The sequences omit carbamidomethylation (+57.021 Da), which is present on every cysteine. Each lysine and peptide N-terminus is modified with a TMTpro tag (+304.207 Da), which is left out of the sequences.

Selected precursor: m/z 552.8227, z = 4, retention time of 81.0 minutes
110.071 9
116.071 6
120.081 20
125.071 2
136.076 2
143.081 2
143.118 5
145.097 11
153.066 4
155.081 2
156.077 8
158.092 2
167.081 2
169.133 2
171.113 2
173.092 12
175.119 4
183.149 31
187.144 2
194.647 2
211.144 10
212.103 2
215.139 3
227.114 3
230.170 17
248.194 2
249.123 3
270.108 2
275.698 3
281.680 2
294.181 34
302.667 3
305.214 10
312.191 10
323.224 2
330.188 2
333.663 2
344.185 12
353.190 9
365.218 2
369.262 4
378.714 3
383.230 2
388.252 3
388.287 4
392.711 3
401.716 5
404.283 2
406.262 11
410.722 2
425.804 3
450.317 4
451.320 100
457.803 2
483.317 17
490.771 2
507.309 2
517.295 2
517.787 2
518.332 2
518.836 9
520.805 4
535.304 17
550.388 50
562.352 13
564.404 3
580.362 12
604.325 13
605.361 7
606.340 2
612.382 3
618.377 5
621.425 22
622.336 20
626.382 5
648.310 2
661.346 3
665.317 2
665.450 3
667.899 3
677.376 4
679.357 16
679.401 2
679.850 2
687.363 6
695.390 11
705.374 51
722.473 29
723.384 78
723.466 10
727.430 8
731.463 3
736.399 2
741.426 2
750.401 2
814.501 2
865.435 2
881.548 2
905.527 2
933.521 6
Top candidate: KIDASQTEFEK, confident
Formula: C80[13C]21H165N17[15N]6O30 | Calculated mass: 2207.2619 Da | Mass error: -0.1 ppm | Backbone bonds with an ion: 9 of 10 | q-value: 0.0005 | From protein: Protein transport protein Sec31A (SEC31A, O94979) | Organism: Homo sapiens | Measured neutral mass: 2207.262 Da | Order taken from the database: T7-E8
Matched peaks: immonium F at 120.081 | y2-H2O++ at 281.680 | tag ion at 305.214 | b1++ at 369.262 | b2++ at 425.804 | y1 at 451.320 | b3++ at 483.317 | b4++ at 518.836 | b5++ at 562.352 | y2 at 580.362 | b6++ at 626.382 | b7-H2O++ at 667.899 | y3 at 727.430 | b8++ at 741.426

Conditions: Species sampled: Homo sapiens. Digestion was done with trypsin. The instrument was Orbitrap Exploris 480, and the fragmentation method was HCD.